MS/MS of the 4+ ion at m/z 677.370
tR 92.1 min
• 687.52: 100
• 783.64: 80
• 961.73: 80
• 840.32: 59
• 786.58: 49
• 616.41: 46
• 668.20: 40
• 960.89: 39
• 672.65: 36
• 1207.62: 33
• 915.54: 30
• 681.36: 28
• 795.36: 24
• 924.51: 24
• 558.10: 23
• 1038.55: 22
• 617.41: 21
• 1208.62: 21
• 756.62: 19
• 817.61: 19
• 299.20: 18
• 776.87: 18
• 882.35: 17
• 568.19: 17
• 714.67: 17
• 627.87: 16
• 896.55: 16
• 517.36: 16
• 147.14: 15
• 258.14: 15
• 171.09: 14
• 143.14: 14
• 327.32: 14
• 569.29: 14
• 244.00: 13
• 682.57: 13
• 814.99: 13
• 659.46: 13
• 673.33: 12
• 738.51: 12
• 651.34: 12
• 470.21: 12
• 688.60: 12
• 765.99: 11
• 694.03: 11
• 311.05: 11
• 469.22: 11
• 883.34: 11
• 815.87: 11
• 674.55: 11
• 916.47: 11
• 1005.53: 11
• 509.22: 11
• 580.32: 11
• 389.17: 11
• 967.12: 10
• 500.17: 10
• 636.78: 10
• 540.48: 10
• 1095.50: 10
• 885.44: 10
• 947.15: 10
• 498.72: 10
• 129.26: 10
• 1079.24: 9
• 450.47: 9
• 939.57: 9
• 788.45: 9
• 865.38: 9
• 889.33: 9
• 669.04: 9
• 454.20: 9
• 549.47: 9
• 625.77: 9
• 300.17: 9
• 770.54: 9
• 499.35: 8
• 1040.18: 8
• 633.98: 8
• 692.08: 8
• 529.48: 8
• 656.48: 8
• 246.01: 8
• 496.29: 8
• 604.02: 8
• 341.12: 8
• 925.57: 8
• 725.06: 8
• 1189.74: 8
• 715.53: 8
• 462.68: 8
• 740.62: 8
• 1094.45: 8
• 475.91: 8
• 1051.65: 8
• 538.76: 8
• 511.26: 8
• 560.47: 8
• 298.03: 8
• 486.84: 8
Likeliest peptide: TTHEVLNELGIKDDLLEVAVQLEK [99%]
PTMs: none; Formula: C119H200N30O41; Matched intensity: 45%; Bond coverage: 16 of 23; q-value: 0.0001; From protein: Citrate synthase (gltA, A0A1S1NWJ6); Residues: 322-345; Organism: Methylorubrum extorquens; Order not fixed by the main ion series: T1-E4, V5-L6, L9-G10, L22-E23
Labelled peaks:
| m/z | ion |
|---|---|
| 147.14 | y1 |
| 258.14 | y2-H2O |
| 389.17 | y3 |
| 462.68 | b8++ |
| 469.22 | b4 |
| 499.35 | y4-H2O |
| 517.36 | y4 |
| 560.47 | b15+++ |
| 616.41 | y5 |
| 617.41 | y5 13C |
| 668.20 | b12++ |
| 681.36 | b6 |
| 687.52 | y6 |
| 688.60 | y6 13C |
| 783.64 | b14++ |
| 786.58 | y7 |
| 795.36 | b7 |
| 840.32 | b15++ |
| 896.55 | b16++ |
| 915.54 | y8 |
| 916.47 | y8 13C |
| 924.51 | b8 |
| 925.57 | b8 13C |
| 960.89 | b17++ |
| 1094.45 | b10 |
| 1189.74 | b11-H2O |
| 1207.62 | b11 |
| 1208.62 | b11 13C |

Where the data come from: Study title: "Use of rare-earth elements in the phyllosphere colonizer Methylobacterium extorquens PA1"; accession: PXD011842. Sample origin: Methylorubrum extorquens PA1. Recorded for this sample: strain: PA1; material: bacterial cells; setting: in planta (Arabidopsis thaliana phyllosphere). Protease used: trypsin. MS/MS on Orbitrap Fusion, fragmentation by HCD. Fragment tolerance: 0.5 m/z.